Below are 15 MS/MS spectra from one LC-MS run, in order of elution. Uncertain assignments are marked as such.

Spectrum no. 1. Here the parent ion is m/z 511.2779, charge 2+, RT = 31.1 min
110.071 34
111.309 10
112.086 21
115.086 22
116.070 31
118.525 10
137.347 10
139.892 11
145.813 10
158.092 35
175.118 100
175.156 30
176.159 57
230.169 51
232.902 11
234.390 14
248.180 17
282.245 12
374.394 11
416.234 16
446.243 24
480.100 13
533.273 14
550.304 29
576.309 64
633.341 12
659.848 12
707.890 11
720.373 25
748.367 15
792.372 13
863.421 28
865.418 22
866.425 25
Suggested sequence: no confident match

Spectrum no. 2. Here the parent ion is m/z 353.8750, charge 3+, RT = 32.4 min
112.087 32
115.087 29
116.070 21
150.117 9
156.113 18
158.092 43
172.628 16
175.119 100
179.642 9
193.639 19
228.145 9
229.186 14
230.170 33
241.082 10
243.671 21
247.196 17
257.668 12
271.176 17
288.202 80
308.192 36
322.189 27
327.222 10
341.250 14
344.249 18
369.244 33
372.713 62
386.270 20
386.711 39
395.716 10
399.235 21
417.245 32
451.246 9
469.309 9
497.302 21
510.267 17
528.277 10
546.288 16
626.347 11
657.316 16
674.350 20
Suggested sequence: [+229.1629]-REGAEIR (65%) / other (35%)
Fragment ions: 112.087: imm(R-17), 158.092: y(1)-17, 175.119: y(1), 193.639: b(1)(2+), 230.170: tag ion, 271.176: y(2)-17, 288.202: y(2), 322.189: b(4)(2+), 386.270: b(1), 386.711: b(5)(2+), 399.235: y(3)-18, 417.245: y(3), 497.302: b(2)-18, 528.277: y(5)-17, 626.347: b(4)-17, 657.316: y(6)-17, 674.350: y(6)

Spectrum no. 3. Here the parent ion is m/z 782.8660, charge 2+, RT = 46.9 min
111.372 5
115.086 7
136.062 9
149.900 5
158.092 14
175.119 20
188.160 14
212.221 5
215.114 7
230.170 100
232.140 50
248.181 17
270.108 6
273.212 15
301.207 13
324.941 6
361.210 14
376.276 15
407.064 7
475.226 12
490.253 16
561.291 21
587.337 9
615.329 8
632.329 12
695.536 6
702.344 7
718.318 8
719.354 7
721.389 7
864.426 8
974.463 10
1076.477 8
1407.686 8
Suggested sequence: [+229.1629]-MEAATNQDQDGR (98%)
Protein: Volume-regulated anion channel subunit LRRC8D (LRRC8D, Q7L1W4)
Fragment ions: 158.092: y(1)-17, 175.119: y(1), 215.114: y(2)-17, 230.170: tag ion, 232.140: y(2), 361.210: b(1), 475.226: y(4), 490.253: b(2), 561.291: b(3), 632.329: b(4), 718.318: y(6)

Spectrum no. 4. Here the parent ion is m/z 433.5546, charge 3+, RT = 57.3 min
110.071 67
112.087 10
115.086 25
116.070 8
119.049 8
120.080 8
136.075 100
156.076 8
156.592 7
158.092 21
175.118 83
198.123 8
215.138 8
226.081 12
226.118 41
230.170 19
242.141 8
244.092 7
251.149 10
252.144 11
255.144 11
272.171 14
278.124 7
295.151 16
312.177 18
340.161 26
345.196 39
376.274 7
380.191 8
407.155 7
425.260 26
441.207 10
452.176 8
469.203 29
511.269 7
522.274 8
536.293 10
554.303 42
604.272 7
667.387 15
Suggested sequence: unknown

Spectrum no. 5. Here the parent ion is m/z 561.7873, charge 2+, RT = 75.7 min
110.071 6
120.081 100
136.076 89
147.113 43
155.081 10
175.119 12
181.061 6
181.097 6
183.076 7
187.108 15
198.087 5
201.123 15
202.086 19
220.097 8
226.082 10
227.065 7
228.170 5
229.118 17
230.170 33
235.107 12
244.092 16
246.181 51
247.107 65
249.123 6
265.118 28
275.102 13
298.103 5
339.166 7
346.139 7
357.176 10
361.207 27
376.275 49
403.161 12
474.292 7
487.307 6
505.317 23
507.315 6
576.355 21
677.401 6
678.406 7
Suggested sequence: unidentified

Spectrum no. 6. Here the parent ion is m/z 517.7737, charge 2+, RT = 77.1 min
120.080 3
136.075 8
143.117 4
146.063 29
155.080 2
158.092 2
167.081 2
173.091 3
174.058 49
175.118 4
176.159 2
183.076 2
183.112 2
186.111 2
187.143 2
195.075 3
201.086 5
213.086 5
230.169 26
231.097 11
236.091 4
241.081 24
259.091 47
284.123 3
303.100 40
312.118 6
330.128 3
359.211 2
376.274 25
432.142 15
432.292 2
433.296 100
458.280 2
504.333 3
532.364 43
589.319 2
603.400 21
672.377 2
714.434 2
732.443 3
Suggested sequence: [+42.0106]-MEDLGAK[+229.1629] (30%) / other (70%)
Fragment ions: 146.063: a(1), 174.058: b(1), 230.169: tag ion, 303.100: b(2), 376.274: y(1), 504.333: y(3), 714.434: y(5)-18, 732.443: y(5)

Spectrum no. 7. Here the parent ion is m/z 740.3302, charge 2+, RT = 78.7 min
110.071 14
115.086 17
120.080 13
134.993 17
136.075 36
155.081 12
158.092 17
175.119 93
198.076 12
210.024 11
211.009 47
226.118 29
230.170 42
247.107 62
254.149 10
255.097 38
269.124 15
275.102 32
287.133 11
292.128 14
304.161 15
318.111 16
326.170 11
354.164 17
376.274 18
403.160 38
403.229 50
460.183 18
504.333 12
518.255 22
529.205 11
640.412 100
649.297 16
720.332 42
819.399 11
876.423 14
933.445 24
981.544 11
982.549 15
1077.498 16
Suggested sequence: unassigned

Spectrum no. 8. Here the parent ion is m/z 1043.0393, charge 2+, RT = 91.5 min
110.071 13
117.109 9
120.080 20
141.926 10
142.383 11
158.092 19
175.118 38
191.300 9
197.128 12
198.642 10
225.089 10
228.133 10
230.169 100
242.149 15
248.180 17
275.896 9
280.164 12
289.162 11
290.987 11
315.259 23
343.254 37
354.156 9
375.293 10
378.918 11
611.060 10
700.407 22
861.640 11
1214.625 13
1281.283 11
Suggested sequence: no peptide assigned

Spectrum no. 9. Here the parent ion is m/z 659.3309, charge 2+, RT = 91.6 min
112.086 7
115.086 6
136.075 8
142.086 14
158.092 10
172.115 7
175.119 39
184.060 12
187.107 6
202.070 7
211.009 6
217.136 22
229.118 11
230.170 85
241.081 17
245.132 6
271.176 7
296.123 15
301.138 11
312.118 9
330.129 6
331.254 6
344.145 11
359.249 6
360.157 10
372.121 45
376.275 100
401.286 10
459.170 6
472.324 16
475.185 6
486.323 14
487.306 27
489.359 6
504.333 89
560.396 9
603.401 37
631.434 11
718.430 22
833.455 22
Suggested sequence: no peptide assigned

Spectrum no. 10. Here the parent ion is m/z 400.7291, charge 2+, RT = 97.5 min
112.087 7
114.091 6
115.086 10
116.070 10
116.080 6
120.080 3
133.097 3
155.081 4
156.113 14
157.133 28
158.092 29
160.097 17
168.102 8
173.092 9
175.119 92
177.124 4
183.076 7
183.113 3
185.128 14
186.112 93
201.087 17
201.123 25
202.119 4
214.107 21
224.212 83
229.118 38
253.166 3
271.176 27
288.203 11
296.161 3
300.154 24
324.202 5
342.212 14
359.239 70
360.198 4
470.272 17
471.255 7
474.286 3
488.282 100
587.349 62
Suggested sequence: not identified

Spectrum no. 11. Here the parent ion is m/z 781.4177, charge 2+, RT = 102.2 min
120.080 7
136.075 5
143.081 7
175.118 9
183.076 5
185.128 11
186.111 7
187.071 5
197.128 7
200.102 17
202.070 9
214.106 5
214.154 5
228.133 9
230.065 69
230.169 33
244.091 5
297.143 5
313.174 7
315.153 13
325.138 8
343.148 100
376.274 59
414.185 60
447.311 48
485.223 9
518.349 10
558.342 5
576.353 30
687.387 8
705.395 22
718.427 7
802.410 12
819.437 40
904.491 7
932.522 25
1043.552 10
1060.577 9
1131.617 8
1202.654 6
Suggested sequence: unknown

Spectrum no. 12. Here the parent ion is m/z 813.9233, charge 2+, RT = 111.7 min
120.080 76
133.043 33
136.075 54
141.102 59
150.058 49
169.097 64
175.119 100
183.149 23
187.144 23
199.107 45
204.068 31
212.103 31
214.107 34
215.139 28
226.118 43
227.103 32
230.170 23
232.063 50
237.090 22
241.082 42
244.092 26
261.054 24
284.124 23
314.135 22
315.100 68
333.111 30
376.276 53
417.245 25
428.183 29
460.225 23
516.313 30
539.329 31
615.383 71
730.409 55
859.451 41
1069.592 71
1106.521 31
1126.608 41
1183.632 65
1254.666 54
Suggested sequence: unassigned

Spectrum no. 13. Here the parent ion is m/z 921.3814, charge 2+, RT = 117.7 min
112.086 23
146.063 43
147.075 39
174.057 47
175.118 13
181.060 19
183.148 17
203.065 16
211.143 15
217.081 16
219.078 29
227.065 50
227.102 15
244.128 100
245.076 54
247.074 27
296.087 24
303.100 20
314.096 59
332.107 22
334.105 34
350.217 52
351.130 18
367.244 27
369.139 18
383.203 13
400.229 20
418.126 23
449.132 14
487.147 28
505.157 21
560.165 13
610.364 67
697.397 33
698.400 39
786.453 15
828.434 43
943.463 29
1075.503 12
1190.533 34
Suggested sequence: unidentified

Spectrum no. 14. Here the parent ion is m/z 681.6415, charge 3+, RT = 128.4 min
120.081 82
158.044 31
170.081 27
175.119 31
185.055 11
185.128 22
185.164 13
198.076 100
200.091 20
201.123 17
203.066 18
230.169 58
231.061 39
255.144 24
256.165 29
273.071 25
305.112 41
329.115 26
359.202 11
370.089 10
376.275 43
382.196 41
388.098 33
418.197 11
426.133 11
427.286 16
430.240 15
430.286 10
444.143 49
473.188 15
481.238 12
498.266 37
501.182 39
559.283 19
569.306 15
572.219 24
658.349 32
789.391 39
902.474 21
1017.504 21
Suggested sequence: unassigned

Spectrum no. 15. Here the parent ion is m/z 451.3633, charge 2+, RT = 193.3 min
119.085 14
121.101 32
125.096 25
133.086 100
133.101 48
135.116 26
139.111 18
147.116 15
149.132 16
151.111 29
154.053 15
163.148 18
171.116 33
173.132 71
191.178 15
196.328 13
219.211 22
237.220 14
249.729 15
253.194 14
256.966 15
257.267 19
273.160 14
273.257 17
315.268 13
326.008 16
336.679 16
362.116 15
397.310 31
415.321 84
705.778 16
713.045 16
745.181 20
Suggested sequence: none found

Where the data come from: Organism: Homo sapiens. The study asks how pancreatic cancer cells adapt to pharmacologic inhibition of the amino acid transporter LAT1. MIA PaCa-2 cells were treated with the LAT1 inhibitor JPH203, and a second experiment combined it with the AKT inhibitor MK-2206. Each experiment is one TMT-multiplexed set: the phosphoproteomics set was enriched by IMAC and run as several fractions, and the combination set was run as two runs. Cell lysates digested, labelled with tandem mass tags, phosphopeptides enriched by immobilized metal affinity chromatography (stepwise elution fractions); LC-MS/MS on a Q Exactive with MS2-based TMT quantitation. Experimental condition: strain: MIA PaCa-2; material: cells. The digest was prepared with trypsin. Instrument for these spectra: Q Exactive.